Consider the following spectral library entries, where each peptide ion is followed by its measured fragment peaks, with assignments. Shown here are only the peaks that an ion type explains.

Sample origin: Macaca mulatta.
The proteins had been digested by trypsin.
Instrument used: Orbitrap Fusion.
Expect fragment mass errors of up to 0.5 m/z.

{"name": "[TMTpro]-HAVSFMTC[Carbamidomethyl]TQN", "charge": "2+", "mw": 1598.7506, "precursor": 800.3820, "moz": [522.24, 612.42, 613.35, 623.30, 699.43, 734.38, 828.45, 846.66, 977.54, 978.56, 988.45, 1078.65, 1238.68, 1239.68], "rel_int": [17.9, 67.1, 23.6, 34.5, 19.7, 100.0, 19.8, 20.0, 61.2, 38.2, 21.8, 27.4, 22.3, 20.0], "ion": ["y(4)", "b(3)", "b(3) 13C", "y(5)", "b(4)", "b(10) 2+", "b(5)-H2O", "b(5)", "b(6)", "b(6) 13C", "y(8)", "b(7)", "b(8)", "b(8) 13C"]}
Conf.: firm